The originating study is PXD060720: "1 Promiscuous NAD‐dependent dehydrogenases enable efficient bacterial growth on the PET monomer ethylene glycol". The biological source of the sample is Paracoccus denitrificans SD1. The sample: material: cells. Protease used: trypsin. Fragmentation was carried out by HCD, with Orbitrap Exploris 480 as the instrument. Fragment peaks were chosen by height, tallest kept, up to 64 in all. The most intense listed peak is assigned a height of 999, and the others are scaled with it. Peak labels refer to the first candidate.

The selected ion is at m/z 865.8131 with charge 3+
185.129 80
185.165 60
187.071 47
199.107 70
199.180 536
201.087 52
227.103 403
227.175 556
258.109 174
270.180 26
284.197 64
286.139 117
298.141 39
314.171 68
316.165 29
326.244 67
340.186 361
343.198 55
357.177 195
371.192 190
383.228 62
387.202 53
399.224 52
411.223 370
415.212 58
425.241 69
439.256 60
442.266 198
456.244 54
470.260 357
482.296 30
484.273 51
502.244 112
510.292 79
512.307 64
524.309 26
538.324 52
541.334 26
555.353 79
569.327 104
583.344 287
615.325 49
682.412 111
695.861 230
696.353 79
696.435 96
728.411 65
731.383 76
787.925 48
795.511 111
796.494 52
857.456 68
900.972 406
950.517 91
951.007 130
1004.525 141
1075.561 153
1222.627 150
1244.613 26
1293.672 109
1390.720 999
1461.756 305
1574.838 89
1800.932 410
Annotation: 415.21: y3, 502.24: y4, 615.33: y5, 728.41: y6, 857.46: y7, 1004.53: y8, 1075.56: y9, 1222.63: y10, 1293.67: y11, 1390.72: y12, 695.86: y12²⁺, 1461.76: y13, 731.38: y13²⁺, 1574.84: y14, 787.93: y14²⁺, 1800.93: y16, 900.97: y16²⁺, 227.18: b2, 326.24: b3, 512.31: b5, 583.34: b6, 696.44: b7, 199.18: a2, 555.35: a6, 185.13: int(AI), 187.07: int(GE), 199.11: int(PE-CO), 201.09: int(EA), 227.10: int(PE), 258.11: int(GEA), 270.18: int(IVG), 284.20: int(AIV), 286.14: int(VGE), 314.17: int(EAI), 316.17: int(PAF), 340.19: int(PEI), 357.18: int(VGEA), 371.19: int(GEAI), 387.20: int(APAF), 399.22: int(IVGE), 411.22: int(PEIA), 439.26: int(IVPE)
Best hit: IIVGEAIVPEIAPAFAFELLSHMK
Match probability: 99%
Monoisotopic mass: 2594.4182 Da | Explained intensity: 80% | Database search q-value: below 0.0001 | Protein: Aconitase (Pden_4567, A1BAT6) | Taxon: Paracoccus denitrificans | Neutral mass: 2594.417 Da | Residues the ladder does not order: G4-E5, P9-E10, H22-K24